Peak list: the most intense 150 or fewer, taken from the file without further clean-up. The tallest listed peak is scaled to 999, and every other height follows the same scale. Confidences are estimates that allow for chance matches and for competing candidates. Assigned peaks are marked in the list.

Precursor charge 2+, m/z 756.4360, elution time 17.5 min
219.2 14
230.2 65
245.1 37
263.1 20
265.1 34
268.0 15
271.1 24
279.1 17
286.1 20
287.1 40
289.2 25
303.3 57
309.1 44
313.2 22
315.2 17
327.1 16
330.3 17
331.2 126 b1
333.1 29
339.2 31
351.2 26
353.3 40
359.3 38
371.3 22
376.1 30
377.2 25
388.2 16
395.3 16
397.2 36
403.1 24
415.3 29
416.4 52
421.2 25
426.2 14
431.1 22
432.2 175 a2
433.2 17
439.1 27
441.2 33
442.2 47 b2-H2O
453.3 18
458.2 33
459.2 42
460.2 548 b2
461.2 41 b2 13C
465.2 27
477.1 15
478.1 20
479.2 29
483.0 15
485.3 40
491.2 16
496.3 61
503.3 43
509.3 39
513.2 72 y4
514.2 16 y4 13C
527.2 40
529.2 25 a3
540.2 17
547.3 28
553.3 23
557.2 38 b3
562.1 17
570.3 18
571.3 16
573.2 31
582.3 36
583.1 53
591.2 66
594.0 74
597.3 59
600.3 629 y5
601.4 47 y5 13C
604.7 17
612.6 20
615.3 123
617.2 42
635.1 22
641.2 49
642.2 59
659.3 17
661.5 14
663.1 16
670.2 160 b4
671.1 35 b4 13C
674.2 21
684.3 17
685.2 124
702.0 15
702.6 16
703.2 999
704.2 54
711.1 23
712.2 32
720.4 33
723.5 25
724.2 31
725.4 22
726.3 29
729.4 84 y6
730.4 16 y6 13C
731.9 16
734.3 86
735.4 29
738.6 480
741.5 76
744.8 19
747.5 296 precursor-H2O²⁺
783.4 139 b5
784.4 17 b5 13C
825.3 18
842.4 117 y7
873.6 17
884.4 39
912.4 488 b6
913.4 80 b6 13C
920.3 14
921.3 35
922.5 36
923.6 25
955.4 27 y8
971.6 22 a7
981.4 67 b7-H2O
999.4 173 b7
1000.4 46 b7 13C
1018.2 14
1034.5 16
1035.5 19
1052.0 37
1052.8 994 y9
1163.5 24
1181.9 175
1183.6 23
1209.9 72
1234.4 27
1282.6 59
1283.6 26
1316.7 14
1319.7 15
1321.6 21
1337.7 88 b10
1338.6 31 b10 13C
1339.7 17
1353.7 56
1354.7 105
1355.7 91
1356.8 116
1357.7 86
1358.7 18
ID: [TMT6plex]-TEPILESPLQR
Confidence in the match: 99%
Modified residues: a TMT 6/10/11-plex tag on the N-terminus
Elemental formula: C64[13C]4H115N16[15N]O21
Explained intensity: 45%

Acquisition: Species sampled: Homo sapiens. The sample: material: cells (streptavidin-enriched proximity-labeled proteins); genotype: doxycycline-inducible AT1R-APEX overexpression; extract: biotin-streptavidin enrichment; method: TMT multiplexed labeling, Orbitrap. Proteins were digested with trypsin. Ion dissociation was performed by CID. Expect fragment mass errors of up to 0.5 m/z.